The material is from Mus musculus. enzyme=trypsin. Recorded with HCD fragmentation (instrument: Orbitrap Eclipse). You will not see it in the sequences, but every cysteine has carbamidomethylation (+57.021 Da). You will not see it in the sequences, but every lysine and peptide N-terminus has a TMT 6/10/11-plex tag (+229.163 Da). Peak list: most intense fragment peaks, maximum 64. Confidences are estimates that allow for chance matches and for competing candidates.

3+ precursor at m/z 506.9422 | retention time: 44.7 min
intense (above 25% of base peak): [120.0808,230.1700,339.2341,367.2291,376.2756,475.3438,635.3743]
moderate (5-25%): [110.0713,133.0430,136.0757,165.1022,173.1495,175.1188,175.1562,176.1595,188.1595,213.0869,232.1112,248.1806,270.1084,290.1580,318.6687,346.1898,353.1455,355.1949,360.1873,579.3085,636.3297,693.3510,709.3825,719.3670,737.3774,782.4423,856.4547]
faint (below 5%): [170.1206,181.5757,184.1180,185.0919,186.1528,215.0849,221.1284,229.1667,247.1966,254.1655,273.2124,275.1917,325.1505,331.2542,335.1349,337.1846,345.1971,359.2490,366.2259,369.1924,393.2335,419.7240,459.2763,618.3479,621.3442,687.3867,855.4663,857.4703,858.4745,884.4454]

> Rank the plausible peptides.
HPDGTFCVK - 99%

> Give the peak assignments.
376.28 y1+
475.34 y2+
635.37 y3+
782.44 y4+
367.23 b1+
184.12 b1++
579.31 b3+
290.16 b3++
636.33 b4+
318.67 b4++
737.38 b5+
369.19 b5++
884.45 b6+
359.25 y1-NH3+
618.35 y3-NH3+
719.37 b5-H2O+
360.19 b5-H2O++
339.23 a1+
709.38 a5+
856.45 a6+
185.09 PD-CO internal
213.09 PD internal
270.11 PDG internal
110.07 imm. H
120.08 imm. F
133.04 imm. C(cam)
230.17 intact tag